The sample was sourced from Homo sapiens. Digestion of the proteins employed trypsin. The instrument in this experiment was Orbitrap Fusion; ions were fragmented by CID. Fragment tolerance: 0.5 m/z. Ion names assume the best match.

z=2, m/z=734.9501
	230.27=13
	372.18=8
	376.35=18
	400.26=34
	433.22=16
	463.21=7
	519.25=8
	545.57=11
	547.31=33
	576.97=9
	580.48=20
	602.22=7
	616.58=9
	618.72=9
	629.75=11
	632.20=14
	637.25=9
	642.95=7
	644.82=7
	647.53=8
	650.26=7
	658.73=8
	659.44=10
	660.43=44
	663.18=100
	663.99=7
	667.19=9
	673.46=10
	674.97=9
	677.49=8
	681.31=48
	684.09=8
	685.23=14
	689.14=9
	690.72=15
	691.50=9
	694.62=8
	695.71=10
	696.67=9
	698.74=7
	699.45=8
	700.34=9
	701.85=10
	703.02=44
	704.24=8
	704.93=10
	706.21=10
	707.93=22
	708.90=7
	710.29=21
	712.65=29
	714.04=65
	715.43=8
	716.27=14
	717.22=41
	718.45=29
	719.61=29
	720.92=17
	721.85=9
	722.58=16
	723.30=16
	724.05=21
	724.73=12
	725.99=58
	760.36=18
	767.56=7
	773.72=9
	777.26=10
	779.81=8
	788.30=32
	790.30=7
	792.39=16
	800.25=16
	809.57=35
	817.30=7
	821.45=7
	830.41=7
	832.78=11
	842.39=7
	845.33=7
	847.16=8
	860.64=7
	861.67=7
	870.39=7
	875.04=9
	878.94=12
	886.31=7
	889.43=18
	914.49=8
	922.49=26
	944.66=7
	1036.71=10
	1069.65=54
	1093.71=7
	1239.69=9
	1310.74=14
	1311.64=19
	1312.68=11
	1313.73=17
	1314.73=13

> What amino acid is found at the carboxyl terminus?
Lysine [K].

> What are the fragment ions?
376.35 -> y1 +K[+229.1629], 433.22 -> y2 +G, 580.48 -> y3 +F, 681.31 -> y4 +T, 809.57 -> y5 +Q, 922.49 -> y6 +I, 1069.65 -> y7 +F, 400.26 -> b1 +[+229.1629]-K[+42.0106], 547.31 -> b2 +F, 660.43 -> b3 +I, 788.30 -> b4 +Q, 889.43 -> b5 +T, 1036.71 -> b6 +F, 1093.71 -> b7 +G, 792.39 -> y5-NH3, 372.18 -> a1, 519.25 -> a2, 725.99 -> precursor-H2O^2+

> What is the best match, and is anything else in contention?
#1 [+229.1629]-K[+42.0106]FIQTFGK[+229.1629]	firm

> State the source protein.
DNA-dependent protein kinase catalytic subunit (PRKDC, P78527), residues 3631 to 3638.

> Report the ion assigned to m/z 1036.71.
The peak at m/z 1036.71 is the ion b6, which here means the first 6 residues (KFIQTF), charge 1+.

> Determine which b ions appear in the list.
b1, b2, b3, b4, b5, b6 and b7.